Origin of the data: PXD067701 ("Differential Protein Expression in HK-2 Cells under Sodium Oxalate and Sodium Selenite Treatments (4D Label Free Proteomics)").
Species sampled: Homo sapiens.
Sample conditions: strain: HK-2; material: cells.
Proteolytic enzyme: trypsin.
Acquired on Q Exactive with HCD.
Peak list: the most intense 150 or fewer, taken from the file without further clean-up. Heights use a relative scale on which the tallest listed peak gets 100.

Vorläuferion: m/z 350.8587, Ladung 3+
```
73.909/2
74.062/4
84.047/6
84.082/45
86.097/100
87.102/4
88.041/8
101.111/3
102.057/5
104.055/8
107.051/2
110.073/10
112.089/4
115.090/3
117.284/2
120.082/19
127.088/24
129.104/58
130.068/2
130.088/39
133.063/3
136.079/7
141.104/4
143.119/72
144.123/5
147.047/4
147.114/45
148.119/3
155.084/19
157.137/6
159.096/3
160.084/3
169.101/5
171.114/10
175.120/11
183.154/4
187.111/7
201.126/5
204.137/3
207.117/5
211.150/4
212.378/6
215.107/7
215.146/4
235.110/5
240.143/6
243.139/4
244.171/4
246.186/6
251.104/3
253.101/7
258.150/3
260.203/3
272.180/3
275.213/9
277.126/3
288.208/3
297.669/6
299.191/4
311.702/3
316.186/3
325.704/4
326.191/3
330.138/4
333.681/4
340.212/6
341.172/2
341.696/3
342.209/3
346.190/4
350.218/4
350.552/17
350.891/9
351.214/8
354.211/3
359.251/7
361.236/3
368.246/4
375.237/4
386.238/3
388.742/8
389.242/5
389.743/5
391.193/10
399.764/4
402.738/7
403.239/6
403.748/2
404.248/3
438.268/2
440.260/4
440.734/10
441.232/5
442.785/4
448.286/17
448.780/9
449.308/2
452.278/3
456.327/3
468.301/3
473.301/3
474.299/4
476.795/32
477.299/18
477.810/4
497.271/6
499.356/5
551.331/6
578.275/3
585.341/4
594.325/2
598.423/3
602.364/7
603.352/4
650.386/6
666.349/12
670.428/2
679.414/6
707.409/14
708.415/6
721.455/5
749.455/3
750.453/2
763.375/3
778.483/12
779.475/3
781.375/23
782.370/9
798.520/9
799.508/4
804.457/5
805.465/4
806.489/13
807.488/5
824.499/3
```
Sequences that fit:
1. GLVDDFEKK [99%]
Modified residues: none; Intensity explained: 45%; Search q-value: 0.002; Organism: Homo sapiens; Termini: one end was not made by the enzyme; Residues the ladder does not order: none
Ion assignments: 74.062 is y1^2, 84.082 is imm. K-NH3, 86.097 is imm. L/I, 87.102 is imm. L/I+i, 88.041 is imm. D, 120.082 is imm. F, 129.104 is y1-H2O, 130.088 is y1-NH3, 143.119 is a2, 144.123 is a2+i, 147.114 is y1, 148.119 is y1+i, 171.114 is b2, 275.213 is y2, 333.681 is y5^2, 386.238 is y3-H2O, 391.193 is y6^2, 404.248 is y3, 440.734 is y7^2, 441.232 is y7^2+i, 497.271 is y8^2, 551.331 is y4, 666.349 is y5, 763.375 is y6-H2O, 781.375 is y6